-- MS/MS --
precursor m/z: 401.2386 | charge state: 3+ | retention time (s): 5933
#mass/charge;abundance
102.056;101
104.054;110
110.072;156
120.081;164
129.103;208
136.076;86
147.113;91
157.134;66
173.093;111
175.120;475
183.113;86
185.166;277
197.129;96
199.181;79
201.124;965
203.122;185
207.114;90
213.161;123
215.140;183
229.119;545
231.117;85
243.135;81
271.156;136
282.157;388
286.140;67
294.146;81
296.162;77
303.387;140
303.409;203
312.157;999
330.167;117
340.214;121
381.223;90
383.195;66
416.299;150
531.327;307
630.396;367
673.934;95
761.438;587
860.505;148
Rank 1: VELVMVDLKR (99%)
Modifications: none
Calculated monoisotopic mass: 1200.6900 Da
Precursor error: +3.3 ppm
Share of listed intensity explained: 56%
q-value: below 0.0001
Source protein: Venom dipeptidyl peptidase 4 (ome, A2RVG6)
Location: 529-538
Protein's organism: Drosophila melanogaster
Precursor neutral mass: 1200.694 Da
Interpreted peaks: 102.06 is E immonium | 104.05 is M immonium | 175.12 is y1 | 185.17 is internal-LV-CO | 201.12 is a2 | 203.12 is internal-VM-CO | 213.16 is internal-LV | 215.14 is internal-EL-CO | 229.12 is b2 | 231.12 is internal-VM | 243.14 is internal-EL | 381.22 is y6^2 | 416.30 is y3 | 531.33 is y4 | 630.40 is y5 | 761.44 is y6 | 860.51 is y7

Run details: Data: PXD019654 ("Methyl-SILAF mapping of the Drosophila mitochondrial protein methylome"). Species of origin: Drosophila melanogaster. enzyme=trypsin. Ions fragmented via HCD.